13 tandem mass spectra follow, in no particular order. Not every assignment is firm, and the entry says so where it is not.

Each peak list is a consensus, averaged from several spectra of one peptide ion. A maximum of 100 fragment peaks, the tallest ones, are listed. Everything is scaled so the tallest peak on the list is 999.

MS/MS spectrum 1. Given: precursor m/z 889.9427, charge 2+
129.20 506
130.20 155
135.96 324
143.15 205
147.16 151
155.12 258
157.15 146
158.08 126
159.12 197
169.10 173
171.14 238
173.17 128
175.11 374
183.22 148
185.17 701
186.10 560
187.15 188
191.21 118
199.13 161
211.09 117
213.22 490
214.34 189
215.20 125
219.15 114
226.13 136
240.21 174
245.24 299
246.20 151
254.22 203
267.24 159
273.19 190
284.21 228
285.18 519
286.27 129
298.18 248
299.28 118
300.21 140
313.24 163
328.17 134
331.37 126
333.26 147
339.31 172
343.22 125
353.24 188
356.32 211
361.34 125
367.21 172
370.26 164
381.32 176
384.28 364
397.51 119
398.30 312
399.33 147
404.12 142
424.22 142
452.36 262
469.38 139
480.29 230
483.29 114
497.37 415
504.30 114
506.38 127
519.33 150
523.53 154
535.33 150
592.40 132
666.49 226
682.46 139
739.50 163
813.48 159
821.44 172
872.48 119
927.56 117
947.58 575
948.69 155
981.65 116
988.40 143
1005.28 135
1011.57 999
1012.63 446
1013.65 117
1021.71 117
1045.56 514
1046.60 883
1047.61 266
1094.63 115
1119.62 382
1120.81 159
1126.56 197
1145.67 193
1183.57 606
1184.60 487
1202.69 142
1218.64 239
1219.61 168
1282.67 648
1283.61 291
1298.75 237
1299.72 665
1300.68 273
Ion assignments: {"147.16": "y1", "333.26": "y2", "519.33": "y4", "666.49": "y5", "813.48": "y6", "1011.57": "y8", "506.38": "y8(2+)", "1126.56": "y9", "1183.57": "y10", "592.40": "y10(2+)", "1282.67": "y11", "213.22": "b2", "284.21": "b3", "398.30": "b4", "497.37": "b5", "129.20": "y1-H2O", "381.32": "b4-NH3", "480.29": "b5-NH3", "1299.72": "b13-H2O", "185.17": "a2", "370.26": "a4", "469.38": "a5", "159.12": "W immonium", "1012.63": "y8 M+1", "1184.60": "y10 M+1", "1283.61": "y11 M+1"}
Peptide call: IVANVVGDPTM(ox)FGEWK
Confidence: 95%
Order taken from the database: I1-V2, P9-T10, G13-E14

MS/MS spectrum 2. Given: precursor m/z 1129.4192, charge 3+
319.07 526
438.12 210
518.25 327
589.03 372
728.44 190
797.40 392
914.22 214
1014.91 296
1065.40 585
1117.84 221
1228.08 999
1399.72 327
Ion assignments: {"319.07": "y3", "518.25": "y10(2+)", "797.40": "y15(2+)", "1228.08": "y22(2+)", "1399.72": "y25(2+)", "1014.91": "y27(3+)", "589.03": "b6", "914.22": "b9-H2O"}
Peptide call: GGDDEDDDLEDEEDDEKADEDKADSDAEDGK
Confidence: 60%

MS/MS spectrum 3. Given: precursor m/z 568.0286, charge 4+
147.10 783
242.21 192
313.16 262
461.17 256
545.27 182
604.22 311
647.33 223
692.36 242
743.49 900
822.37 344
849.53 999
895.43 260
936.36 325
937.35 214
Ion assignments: {"147.10": "y1", "604.22": "b5", "822.37": "b7", "936.36": "b8", "743.49": "b12(2+)", "849.53": "b14(2+)", "242.21": "y2-H2O", "313.16": "y3-H2O", "895.43": "y9-H2O", "461.17": "a4", "647.33": "b17(3+) or a6", "937.35": "b8 M+1"}
Peptide call: FGFHDAFNYKEEPDLGAALK
Confidence: 90%
Order taken from the database: F1-D5, A6-F7, Y9-E12, P13-D14, L15-L19

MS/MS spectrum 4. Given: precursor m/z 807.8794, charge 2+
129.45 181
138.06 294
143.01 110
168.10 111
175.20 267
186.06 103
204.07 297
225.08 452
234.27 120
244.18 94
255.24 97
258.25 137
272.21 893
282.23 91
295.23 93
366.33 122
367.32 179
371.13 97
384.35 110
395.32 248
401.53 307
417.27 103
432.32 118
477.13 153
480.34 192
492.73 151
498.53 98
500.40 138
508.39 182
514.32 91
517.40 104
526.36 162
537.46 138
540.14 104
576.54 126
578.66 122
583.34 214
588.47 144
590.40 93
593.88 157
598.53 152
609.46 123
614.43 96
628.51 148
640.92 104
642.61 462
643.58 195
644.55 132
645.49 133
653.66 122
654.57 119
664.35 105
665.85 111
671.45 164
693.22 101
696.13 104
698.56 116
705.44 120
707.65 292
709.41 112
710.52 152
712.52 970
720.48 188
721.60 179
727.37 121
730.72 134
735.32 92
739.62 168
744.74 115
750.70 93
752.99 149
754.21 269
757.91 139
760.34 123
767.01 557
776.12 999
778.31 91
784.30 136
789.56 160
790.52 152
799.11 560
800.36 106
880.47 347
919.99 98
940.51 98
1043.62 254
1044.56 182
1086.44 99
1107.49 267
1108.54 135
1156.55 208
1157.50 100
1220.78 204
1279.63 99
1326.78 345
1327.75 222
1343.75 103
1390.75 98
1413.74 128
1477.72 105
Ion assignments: {"175.20": "y1", "272.21": "y2", "401.53": "y3", "500.40": "y4", "784.30": "y6", "1107.49": "y8", "1220.78": "y9", "1390.75": "y11", "696.13": "y11(2+)", "1477.72": "y12", "739.62": "y12(2+)", "225.08": "b2", "282.23": "b3", "395.32": "b4", "508.39": "b5", "671.45": "b6", "1343.75": "b11", "255.24": "y2-NH3", "367.32": "a4", "480.34": "a5", "799.11": "p-H2O(2+)", "1108.54": "y8 M+1"}
Peptide call: HSGLLYC(cam)HM(ox)VEPR
Confidence: 99%
Order taken from the database: H8-M9

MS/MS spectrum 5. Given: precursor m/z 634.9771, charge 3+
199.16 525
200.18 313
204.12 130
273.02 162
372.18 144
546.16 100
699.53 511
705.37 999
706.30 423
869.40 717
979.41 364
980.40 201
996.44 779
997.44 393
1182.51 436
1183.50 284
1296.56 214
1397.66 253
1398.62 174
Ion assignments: {"705.37": "y6", "996.44": "y8", "1182.51": "y9", "1296.56": "y10", "1397.66": "y11", "699.53": "y11(2+)", "979.41": "y8-NH3", "869.40": "y14-H2O(2+)", "706.30": "y6 M+1", "980.40": "y8-NH3 M+1", "997.44": "y8 M+1", "1183.50": "y9 M+1", "1398.62": "y11 M+1"}
Peptide call: FVQMTNWQYSDSLKR
Confidence: 90%
Order taken from the database: F1-M4, Q8-Y9, S10-R15

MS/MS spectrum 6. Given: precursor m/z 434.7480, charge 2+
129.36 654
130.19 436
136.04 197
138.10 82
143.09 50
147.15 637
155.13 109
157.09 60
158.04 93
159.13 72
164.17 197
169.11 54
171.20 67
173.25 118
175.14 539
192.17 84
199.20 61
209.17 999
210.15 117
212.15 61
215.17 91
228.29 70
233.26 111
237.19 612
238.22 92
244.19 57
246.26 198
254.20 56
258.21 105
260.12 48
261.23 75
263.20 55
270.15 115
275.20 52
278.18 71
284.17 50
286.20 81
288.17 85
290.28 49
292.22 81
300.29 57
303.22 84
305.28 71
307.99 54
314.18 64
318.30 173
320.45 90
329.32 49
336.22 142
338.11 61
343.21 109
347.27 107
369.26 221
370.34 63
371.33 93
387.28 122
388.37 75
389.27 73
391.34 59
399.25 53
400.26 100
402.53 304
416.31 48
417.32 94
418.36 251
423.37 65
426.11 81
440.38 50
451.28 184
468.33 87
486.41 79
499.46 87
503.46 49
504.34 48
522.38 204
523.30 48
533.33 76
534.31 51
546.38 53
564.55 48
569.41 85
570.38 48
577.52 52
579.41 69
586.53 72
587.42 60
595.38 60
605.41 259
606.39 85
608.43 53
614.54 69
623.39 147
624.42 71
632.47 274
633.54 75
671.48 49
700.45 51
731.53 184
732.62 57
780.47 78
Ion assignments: {"147.15": "y1", "246.26": "y2", "347.27": "y3", "418.36": "y4", "533.33": "y5", "632.47": "y6", "731.53": "y7", "237.19": "b2", "336.22": "b3", "451.28": "b4", "522.38": "b5", "623.39": "b6", "329.32": "y3-H2O", "318.30": "b3-H2O", "605.41": "b6-H2O", "209.17": "a2", "426.11": "p-H2O(2+)", "523.30": "b5 M+1", "606.39": "b6-H2O M+1", "624.42": "b6 M+1", "633.54": "y6 M+1", "732.62": "y7 M+1"}
Peptide call: HVVDATVK
Confidence: 99%
Order taken from the database: none

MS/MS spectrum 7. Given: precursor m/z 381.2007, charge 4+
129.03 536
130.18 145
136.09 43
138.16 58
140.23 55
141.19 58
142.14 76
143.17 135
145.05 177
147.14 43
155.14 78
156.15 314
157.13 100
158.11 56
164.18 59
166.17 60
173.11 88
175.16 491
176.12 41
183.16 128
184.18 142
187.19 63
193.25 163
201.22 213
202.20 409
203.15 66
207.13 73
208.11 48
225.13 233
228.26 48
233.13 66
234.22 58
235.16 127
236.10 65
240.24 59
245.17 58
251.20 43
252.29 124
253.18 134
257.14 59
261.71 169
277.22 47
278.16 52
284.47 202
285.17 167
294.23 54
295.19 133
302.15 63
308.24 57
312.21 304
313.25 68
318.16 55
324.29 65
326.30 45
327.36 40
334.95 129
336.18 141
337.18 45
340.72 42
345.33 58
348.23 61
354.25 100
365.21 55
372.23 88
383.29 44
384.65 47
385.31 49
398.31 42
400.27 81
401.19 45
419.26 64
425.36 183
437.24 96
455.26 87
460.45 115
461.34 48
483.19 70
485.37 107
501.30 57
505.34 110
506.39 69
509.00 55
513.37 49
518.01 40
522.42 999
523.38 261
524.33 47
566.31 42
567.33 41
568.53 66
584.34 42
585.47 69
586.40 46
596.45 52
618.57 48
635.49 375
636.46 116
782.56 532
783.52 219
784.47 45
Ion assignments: {"175.16": "y1", "312.21": "y2", "425.36": "y3", "522.42": "y4", "635.49": "y5", "782.56": "y6", "460.45": "y7(2+)", "173.11": "b2", "295.19": "y2-NH3", "505.34": "y4-NH3", "155.14": "b2-H2O", "145.05": "a2", "261.71": "y4(2+) or y6(3+)", "523.38": "y4 M+1", "636.46": "y5 M+1", "783.52": "y6 M+1"}
Peptide call: GDITTN(deam)HFLPIHR
Confidence: 99%
Order taken from the database: G1-D2, I3-N6

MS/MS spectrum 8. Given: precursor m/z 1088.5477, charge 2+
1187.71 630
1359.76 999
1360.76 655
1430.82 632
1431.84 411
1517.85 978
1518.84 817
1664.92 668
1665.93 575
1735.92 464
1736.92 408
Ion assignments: {"1187.71": "y11", "1359.76": "y13", "1430.82": "y14", "1517.85": "y15", "1664.92": "y16", "1735.92": "y17", "1360.76": "y13 M+1", "1431.84": "y14 M+1", "1518.84": "y15 M+1", "1665.93": "y16 M+1", "1736.92": "y17 M+1"}
Peptide call: GQAALAFSAGDSGEVVLEEVAR
Confidence: 90%
Order taken from the database: G1-L5, G10-D11, S12-R22

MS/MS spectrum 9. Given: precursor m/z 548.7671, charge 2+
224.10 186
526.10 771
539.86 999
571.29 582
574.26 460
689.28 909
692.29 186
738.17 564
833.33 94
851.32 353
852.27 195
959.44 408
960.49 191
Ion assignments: {"571.29": "y5", "959.44": "y9", "526.10": "b5", "738.17": "b7", "851.32": "b8", "833.33": "b8-H2O", "539.86": "p-H2O(2+)", "852.27": "b8 M+1", "960.49": "y9 M+1"}
Peptide call: HGSEDPDLVK
Confidence: 90%
Order taken from the database: G2-D5, P6-D7, V9-K10

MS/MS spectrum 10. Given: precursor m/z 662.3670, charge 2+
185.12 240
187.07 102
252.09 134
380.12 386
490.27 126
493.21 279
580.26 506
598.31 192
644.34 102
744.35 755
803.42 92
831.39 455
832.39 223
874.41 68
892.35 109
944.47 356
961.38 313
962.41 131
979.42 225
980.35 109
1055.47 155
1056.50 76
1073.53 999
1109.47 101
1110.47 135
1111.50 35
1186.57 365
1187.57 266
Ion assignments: {"744.35": "y8", "831.39": "y9", "944.47": "y10", "1073.53": "y11", "1186.57": "y12", "380.12": "b3", "493.21": "b4", "580.26": "b5", "892.35": "b9", "979.42": "b10", "490.27": "b10(2+)", "1055.47": "y11-H2O", "803.42": "b8-H2O", "874.41": "b9-H2O", "961.38": "b10-H2O", "832.39": "y9 M+1", "962.41": "b10-H2O M+1", "980.35": "b10 M+1", "1187.57": "y12 M+1"}
Peptide call: HLELSPGSASVVK
Confidence: 99%
Order taken from the database: P6-A9, V11-K13

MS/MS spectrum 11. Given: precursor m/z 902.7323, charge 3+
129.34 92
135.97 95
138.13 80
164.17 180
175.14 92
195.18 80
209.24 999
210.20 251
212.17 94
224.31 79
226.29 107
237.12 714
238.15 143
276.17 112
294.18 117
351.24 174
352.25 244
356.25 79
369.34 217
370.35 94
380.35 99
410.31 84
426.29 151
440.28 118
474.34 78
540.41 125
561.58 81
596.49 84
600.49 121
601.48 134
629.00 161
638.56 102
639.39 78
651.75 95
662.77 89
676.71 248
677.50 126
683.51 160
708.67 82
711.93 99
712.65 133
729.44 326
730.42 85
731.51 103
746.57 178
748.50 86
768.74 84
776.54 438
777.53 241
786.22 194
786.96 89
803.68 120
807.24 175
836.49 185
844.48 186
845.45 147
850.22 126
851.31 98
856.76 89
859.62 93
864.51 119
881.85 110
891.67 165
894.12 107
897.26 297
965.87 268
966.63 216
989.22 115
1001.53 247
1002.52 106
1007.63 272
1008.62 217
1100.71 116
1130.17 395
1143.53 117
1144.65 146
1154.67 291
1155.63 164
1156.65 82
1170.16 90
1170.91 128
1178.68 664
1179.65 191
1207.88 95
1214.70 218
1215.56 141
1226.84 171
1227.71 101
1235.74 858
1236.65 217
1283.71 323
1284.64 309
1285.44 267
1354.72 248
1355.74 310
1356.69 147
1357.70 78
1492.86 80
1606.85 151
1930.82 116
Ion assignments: {"175.14": "y1", "369.34": "y3", "440.28": "y4", "600.49": "y5", "729.44": "y6", "844.48": "y7", "1007.63": "y8", "1154.67": "y9", "1283.71": "y10", "1354.72": "y11", "746.57": "y12(2+)", "1606.85": "y13", "1130.17": "y20(2+)", "1178.68": "y21(2+)", "1235.74": "y23(2+)", "237.12": "b2", "294.18": "b3", "351.24": "b4", "776.54": "b8", "1100.71": "b12", "712.65": "b15(2+)", "356.25": "y6-H2O(2+)", "1226.84": "y23-H2O(2+)", "209.24": "a2", "748.50": "a8", "1001.53": "b11 or y18(2+)", "730.42": "y6 M+1", "777.53": "b8 M+1", "1008.62": "y8 M+1", "1155.63": "y9 M+1", "1284.64": "y10 M+1"}
Peptide call: HVGGPPC(cam)APAGVN(deam)HAEFYDEC(cam)APPR
Confidence: 99%
Order taken from the database: H1-V2, P6-A8, P9-V12

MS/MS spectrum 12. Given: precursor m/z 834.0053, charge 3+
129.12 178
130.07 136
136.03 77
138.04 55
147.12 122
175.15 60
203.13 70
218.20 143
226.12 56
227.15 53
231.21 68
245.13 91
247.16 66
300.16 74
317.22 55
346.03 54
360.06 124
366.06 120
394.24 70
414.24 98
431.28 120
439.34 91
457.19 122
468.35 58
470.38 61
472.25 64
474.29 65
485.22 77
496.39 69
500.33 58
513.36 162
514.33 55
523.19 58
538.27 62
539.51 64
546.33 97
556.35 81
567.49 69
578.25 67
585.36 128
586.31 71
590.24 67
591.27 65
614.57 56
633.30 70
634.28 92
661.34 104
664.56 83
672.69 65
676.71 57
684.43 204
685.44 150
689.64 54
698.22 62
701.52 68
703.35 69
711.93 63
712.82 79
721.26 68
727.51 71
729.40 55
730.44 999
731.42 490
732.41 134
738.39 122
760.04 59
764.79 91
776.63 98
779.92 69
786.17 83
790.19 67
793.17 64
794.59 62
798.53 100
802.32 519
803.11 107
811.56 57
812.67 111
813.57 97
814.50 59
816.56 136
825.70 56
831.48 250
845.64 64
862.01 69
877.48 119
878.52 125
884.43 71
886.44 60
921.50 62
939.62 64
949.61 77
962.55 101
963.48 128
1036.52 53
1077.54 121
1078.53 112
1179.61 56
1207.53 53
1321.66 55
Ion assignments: {"147.12": "y1", "218.20": "y2", "317.22": "y3", "634.28": "y6", "731.42": "y7", "878.52": "y8", "1179.61": "y11", "590.24": "y11(2+)", "470.38": "b4", "585.36": "b5", "684.43": "b6", "831.48": "b7", "962.55": "b8", "1077.54": "b9", "1321.66": "b11", "661.34": "b11(2+)", "776.63": "b13(2+)", "129.12": "y1-H2O", "414.24": "y4-H2O", "732.41": "y7 M+1"}
Peptide call: KPEDDVFMDEDDDAM(ox)PSDN(deam)VAK
Confidence: 99%
Order taken from the database: K1-D4, E10-D11, S17-N19

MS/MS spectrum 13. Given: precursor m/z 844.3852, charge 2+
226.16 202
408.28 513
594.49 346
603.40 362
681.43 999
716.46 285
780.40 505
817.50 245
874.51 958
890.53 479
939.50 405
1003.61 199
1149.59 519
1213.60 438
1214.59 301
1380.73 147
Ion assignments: {"408.28": "y3", "681.43": "y6", "780.40": "y7", "1213.60": "y11", "890.53": "b8-H2O", "1214.59": "y11 M+1"}
Peptide call: FPTEFQGTVTGDM(ox)NK
Confidence: 90%
Order taken from the database: F1-E4, F5-T8, T10-D12, M13-K15

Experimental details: The material is from Zea mays. For these spectra the fragmentation method was HCD. MS2 resolution: low (0.5 m/z tolerance).